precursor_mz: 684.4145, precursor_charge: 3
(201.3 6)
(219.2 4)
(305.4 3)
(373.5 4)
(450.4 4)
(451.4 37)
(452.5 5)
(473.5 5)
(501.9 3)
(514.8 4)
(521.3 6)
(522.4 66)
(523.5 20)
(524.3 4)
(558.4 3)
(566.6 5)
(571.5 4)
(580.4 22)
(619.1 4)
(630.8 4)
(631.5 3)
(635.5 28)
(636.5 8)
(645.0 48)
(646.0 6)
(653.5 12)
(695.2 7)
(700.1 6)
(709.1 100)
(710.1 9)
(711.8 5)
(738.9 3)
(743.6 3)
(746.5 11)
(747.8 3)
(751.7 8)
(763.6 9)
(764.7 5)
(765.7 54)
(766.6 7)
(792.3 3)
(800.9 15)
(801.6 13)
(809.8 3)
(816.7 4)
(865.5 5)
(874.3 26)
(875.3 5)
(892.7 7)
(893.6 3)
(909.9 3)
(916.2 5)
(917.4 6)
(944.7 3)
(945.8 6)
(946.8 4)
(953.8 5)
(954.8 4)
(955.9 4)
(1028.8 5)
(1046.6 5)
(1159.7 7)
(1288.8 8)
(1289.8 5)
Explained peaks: 451.4 y1 | 522.4 y2 | 635.5 y3 | 763.6 y4 | 892.7 y5 | 1046.6 b6 | 1159.7 b7 | 580.4 b7^2+ | 1288.8 b8 | 645.0 b8^2+ | 709.1 b9^2+ | 765.7 b10^2+ | 800.9 b11^2+ | 746.5 y4-17 | 452.5 y1 M+1 | 523.5 y2 M+1 | 636.5 y3 M+1 | 764.7 y4 M+1 | 893.6 y5 M+1 | 1289.8 b8 M+1
Likeliest peptide: [+304.2054]-IRLEETLEQLAK[+304.2054]
Probability: 0.99
Mods: an iTRAQ 8-plex tag on the N-terminus and an iTRAQ 8-plex tag on K12 | Precursor mass error: -1.5 ppm | Intensity explained: 66% | Bond coverage: 6 of 11 | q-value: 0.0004 | Neutral mass: 2050.222 Da | Stretches of unproven order: I1-T6

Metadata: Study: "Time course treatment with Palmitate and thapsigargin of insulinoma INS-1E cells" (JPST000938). The specimen is from Rattus rattus. Sample details: material: INS-1E insulinoma cells; strain: INS-1E. The protease used was trypsin. Acquired on LTQ Orbitrap Velos with CID. Low-resolution MS/MS; allow 0.5 m/z on fragment masses.